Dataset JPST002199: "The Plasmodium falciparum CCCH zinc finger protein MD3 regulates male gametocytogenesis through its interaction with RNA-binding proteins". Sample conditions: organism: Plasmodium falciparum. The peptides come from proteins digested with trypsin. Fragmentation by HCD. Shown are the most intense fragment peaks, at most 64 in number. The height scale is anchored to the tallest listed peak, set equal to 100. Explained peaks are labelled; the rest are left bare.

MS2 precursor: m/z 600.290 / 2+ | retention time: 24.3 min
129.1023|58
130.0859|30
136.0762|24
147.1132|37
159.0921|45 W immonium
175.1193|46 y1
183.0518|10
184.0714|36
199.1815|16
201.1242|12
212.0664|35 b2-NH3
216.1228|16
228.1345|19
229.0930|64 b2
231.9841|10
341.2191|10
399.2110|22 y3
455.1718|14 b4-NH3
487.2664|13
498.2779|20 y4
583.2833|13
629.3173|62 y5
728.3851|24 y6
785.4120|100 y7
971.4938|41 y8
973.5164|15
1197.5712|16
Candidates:
  NNWGVMVSHR | 99%
Modified residues: none
Molecular formula: C51H78N18O14S
Calculated monoisotopic mass: 1198.5666 Da
Matched intensity: 58%
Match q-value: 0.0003
Residues the ladder does not order: S8-H9